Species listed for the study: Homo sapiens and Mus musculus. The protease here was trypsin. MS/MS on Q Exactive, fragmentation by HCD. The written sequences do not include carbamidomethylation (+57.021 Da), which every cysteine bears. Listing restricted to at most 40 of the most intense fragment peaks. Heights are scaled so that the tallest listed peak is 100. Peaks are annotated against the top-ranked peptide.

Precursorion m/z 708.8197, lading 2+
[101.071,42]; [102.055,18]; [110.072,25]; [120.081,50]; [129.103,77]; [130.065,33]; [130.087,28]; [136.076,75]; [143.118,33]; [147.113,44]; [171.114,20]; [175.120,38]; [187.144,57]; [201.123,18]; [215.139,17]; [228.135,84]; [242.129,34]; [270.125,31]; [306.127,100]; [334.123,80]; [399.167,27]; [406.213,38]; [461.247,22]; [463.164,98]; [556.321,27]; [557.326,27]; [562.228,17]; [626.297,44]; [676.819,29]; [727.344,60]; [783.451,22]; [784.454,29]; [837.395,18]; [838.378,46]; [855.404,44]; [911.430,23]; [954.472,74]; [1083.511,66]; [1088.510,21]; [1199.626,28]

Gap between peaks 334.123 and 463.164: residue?
Gap: 129.041 | Match: glutamate (E) | Residue mass: 129.043

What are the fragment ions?
147.113	y1+ +K
406.213	y3+ +CV
626.297	y5+ +GY
727.344	y6+ +T
855.404	y7+ +Q
954.472	y8+ +V
1083.511	y9+ +E
334.123	b2+ +M[Oxidation]W
463.164	b3+ +E
562.228	b4+ +V
129.103	y1-H2O+
130.087	y1-NH3+
837.395	y7-H2O+
838.378	y7-NH3+
270.125	b2-CH4SO+
399.167	b3-CH4SO+
306.127	a2+
676.819	p-CH4SO++
228.135	internal VQ
101.071	immonium Q
102.055	immonium E
136.076	immonium Y

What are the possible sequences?
M[Oxidation]WEVQTGYCVK (confidence 99%)

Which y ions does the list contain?
y1, y3, y5, y6, y7, y8 and y9.

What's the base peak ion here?
mz=306.127; ion=a2+; description=the first 2 residues (MW), charge 1+, minus CO